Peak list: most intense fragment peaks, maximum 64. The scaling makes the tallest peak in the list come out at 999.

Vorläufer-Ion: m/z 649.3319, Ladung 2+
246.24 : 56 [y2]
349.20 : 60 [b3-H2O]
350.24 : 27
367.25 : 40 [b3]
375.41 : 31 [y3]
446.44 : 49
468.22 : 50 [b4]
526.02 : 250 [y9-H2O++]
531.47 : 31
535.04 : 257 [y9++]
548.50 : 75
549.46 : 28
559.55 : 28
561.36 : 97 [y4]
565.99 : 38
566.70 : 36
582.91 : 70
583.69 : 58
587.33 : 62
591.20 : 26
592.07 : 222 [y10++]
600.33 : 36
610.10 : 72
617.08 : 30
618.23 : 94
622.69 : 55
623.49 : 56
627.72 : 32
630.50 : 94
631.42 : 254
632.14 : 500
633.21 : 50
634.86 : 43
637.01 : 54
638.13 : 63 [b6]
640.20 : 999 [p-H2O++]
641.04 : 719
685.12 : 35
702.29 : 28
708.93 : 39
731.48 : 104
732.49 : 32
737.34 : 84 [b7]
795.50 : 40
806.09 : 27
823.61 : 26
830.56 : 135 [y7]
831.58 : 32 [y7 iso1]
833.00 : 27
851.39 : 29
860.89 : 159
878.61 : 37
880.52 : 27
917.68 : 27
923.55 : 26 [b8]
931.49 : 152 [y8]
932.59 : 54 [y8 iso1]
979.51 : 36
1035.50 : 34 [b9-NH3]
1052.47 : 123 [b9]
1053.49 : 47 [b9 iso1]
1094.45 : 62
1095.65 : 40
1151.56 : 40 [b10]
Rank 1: DNHTGLVWEVK
Chance of being right: 0.99
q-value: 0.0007

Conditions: Species listed for the study: Bathymodiolus thermophilus and Bathymodiolus azoricus. Recorded for this sample: material: gill tissue. The peptides come from proteins digested with trypsin. Expect fragment mass errors of up to 0.5 m/z.